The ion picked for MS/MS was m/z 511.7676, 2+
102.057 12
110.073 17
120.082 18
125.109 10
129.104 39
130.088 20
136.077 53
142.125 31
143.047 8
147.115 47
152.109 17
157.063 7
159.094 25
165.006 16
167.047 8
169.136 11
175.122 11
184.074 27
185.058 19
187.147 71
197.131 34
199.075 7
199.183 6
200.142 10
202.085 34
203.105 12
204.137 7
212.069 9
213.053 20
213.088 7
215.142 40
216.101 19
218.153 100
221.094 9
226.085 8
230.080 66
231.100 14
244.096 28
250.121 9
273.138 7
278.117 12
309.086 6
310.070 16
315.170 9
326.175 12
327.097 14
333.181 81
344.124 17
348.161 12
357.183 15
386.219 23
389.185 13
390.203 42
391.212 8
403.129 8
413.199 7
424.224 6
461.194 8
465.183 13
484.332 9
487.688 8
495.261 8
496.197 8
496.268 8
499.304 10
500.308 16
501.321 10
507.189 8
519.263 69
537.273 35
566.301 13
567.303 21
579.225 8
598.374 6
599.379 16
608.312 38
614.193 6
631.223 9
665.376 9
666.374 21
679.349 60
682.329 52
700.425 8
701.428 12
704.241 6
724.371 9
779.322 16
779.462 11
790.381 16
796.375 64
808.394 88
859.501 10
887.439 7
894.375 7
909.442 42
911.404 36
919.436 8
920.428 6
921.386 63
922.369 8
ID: LTEAAFGGEK
Reliability: 99%
Other candidates: none in contention
Mods: none
Calculated mass: 1021.5080 Da
Precursor mass error: +12.3 ppm
Bonds covered: 8 of 9
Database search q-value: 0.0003
Residues the ladder does not order: G8-E9
Interpreted peaks:
147.12,y1
333.18,y3
390.20,y4
537.27,y5
608.31,y6
679.35,y7
808.39,y8
909.44,y9
215.14,b2
129.10,y1-H2O
130.09,y1-NH3
315.17,y3-H2O
519.26,y5-H2O
790.38,y8-H2O
197.13,b2-H2O
326.18,b3-H2O
187.15,a2
102.06,imm E
120.08,imm F
Probable co-eluting peptide: NELVAAGYGK, 2+, precursor 511.28. Ions: y2 204.14, b2 244.10, b3 357.18, y4 424.22, y5 495.26, y6 566.30

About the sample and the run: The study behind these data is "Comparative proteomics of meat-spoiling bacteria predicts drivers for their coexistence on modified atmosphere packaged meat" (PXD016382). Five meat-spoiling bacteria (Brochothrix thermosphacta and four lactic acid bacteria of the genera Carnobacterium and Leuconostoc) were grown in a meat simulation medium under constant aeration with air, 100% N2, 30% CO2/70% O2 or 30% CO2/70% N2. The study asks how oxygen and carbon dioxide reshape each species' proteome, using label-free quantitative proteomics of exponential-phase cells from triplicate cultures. Digested with trypsin. Instrument used: Q Exactive HF-X. Fragmentation used: HCD.